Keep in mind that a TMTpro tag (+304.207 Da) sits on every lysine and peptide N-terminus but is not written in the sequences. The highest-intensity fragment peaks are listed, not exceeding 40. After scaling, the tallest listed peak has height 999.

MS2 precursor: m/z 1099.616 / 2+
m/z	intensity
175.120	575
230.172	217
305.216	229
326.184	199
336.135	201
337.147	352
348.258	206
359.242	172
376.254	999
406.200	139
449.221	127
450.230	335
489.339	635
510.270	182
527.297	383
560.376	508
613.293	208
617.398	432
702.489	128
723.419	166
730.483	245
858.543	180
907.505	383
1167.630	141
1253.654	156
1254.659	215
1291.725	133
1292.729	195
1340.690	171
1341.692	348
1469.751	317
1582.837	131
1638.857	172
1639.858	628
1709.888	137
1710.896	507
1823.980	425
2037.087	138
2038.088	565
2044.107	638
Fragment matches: 175.120 y1 | 305.216 cleaved tag | 326.184 y3-NH3 | 348.258 a1 | 376.254 b1 | 489.339 b2 | 510.270 y5-NH3 | 527.297 y5 | 560.376 b3 | 617.398 b4 | 702.489 a5 | 723.419 y7 | 730.483 b5 | 858.543 b6 | 907.505 y9 | 1253.654 y13 | 1254.659 y13 isotope | 1291.725 b11 | 1292.729 b11 isotope | 1340.690 y14 | 1638.857 y17 | 1709.888 y18
Suggested sequence: ALAGLQSSSATPSPVPSPAR
Reliability: very strong, 99%
Chemical formula: C89[13C]7H161N25[15N]2O31
Theoretical neutral mass: 2197.2027 Da
Share of listed intensity explained: 54%
Backbone bonds with an ion: 11 of 19
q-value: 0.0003
From protein: Caskin-1 (Caskin1, Q6P9K8)
Organism: Mus musculus
Observed mass: 2197.217 Da
Residues the ladder does not order: S8-T11, P12-S13, P14-V15, P16-A19

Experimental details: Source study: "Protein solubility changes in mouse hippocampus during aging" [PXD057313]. Organism: Mus musculus. Experimental condition: run type: fraction series; material: hippocampus; fraction: 1. Digest: trypsin. Instrument: Orbitrap Exploris 480; fragmentation: HCD.